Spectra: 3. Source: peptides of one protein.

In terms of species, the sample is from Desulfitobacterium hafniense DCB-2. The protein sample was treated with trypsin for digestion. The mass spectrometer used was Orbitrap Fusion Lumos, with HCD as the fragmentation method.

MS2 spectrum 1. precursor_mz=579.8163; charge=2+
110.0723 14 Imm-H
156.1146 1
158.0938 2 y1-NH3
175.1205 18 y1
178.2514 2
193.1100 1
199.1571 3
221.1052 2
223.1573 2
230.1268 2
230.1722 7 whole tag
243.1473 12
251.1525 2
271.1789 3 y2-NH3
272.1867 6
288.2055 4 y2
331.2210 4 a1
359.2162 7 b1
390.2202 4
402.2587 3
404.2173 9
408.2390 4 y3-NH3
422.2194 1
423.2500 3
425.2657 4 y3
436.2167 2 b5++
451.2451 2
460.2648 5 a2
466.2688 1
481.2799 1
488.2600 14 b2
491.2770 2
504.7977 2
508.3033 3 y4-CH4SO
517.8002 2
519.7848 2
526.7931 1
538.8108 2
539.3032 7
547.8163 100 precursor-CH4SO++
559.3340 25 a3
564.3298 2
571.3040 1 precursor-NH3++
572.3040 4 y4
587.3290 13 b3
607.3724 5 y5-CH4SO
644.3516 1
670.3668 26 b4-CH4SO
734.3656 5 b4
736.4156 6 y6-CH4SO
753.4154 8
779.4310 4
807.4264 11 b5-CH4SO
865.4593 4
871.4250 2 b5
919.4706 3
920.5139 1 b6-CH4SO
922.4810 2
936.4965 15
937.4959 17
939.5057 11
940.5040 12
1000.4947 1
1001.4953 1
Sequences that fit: {"(tmt)-EEVM(ox)HIR": "very high, 99%"}

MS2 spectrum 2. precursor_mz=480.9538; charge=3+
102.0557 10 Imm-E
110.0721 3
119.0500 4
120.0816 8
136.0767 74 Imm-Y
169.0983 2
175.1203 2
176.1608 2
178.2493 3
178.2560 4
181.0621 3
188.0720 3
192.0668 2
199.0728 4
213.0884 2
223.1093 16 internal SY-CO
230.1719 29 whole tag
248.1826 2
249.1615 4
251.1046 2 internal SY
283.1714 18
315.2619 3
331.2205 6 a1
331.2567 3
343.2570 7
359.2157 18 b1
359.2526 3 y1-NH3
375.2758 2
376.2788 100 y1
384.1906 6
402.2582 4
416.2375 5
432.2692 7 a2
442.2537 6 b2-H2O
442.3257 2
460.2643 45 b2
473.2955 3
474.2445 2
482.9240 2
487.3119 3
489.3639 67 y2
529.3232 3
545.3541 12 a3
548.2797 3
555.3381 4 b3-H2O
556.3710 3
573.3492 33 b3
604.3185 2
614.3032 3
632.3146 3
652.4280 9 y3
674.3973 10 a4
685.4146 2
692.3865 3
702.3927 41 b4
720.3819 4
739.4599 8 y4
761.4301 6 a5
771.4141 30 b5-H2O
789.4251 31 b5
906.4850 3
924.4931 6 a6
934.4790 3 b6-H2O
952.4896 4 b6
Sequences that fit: {"(tmt)-ETLESYIK(tmt)": "very high, 99%"}

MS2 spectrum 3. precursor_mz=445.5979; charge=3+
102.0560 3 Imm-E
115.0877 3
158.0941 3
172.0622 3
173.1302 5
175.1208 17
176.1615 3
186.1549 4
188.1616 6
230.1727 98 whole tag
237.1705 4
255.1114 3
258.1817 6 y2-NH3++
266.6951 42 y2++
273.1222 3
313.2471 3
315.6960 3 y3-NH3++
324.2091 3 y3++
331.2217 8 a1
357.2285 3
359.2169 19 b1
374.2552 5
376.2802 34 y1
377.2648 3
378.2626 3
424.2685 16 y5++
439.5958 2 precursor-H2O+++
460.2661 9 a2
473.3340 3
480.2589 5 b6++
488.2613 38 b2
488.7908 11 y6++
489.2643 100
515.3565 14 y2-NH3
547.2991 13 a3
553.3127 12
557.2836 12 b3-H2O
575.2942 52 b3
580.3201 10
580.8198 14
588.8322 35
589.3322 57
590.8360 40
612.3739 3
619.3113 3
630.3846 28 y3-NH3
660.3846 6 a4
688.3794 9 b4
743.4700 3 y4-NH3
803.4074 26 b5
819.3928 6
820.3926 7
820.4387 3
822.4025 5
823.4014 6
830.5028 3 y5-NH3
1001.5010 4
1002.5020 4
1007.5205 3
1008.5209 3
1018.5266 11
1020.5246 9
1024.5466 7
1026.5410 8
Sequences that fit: {"(tmt)-EESLDRK(tmt)": "very high, 99%"}

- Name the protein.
  Ribonuclease Y (rny, Q24W62).

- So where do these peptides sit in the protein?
  EEVMHIR (75-81), EESLDRK (106-112), ETLESYIK (440-447).

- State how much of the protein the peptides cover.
  They cover 4% of the protein, 22 of its 524 residues.